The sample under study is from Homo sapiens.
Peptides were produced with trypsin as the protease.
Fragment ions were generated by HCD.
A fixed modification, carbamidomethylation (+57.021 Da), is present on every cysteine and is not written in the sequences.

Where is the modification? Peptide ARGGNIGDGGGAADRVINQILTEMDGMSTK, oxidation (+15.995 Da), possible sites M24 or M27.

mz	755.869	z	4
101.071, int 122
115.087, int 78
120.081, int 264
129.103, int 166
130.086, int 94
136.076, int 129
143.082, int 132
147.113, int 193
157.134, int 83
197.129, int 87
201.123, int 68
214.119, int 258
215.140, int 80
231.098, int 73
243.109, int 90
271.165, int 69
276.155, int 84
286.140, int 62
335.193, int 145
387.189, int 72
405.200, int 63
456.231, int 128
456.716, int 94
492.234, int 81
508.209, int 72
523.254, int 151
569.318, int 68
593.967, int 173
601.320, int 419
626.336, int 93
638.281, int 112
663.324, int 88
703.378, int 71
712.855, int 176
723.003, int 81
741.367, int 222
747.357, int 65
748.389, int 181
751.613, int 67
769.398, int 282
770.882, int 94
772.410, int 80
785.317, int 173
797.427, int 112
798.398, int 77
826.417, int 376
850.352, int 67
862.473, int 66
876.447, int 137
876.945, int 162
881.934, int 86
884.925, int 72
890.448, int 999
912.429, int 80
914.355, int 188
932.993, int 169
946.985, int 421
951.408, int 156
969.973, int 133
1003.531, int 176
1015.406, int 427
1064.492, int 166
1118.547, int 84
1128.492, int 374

Take y5 at 523.254 and y6 at 638.281: this evidence fits M24 and not M27. Site = M24; peptide = ARGGNIGDGGGAADRVINQILTEM[Oxidation]DGMSTK.

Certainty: 98%
Interpreted peaks: 890.448 -> b19(2+); 1015.406 -> y9; 946.985 -> b20(2+); 826.417 -> b18(2+); 1128.492 -> y10; 769.398 -> b17(2+); 741.367 -> b8; 147.113 -> y1; 914.355 -> y8; 1003.531 -> b21(2+); 712.855 -> b16(2+); 593.967 -> b19(3+); 785.317 -> y7; 1064.492 -> y10-CH4SO; 129.103 -> y1-H2O; 951.408 -> y9-CH4SO; 523.254 -> y5; 335.193 -> y3; 143.082 -> AA internal; 456.231 -> b5; 101.071 -> imm Q; 638.281 -> y6; 130.086 -> y1-NH3; 456.716 -> b11(2+); 626.336 -> b7; 243.109 -> NQ internal; 663.324 -> b15(2+); 197.129 -> LT-H2O internal; 881.934 -> b19-NH3(2+); 276.155 -> b6-H2O(2+); 492.234 -> b12(2+); 912.429 -> b11; 215.140 -> LT internal; 115.087 -> AA-CO internal; 231.098 -> TE internal; 508.209 -> y9(2+); 569.318 -> b6; 751.613 -> parent-NH3(4+); 286.140 -> IGD internal